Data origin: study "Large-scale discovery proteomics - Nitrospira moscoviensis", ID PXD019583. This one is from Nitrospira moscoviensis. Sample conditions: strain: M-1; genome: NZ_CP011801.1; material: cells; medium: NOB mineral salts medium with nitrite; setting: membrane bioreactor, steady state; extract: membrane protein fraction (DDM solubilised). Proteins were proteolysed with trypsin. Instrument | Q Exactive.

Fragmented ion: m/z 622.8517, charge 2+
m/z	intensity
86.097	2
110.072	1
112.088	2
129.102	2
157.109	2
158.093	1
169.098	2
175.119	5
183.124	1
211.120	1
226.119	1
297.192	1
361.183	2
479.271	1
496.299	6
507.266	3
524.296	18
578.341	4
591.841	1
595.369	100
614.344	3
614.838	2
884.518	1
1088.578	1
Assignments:
86.097  L/I immonium
112.088  R-NH3 immonium
157.109  y1-H2O
158.093  y1-NH3
175.119  y1
211.120  b2-NH3
361.183  y3
614.344  p-NH3(2+)
884.518  b8
1088.578  y10
First choice: RALILTSEGER, probability 90%
Modified residues: none; Chemical formula: C52H93N17O18; Calculated monoisotopic mass: 1243.6884 Da; Error: +0.3 ppm; Explained intensity: 13%; Source protein: Stomatin-like protein 2 (Stoml, A0A0K2GK56); Protein positions: 186-196; Precursor neutral mass: 1243.689 Da; Residues whose order the peaks leave open: A2-E8, G9-E10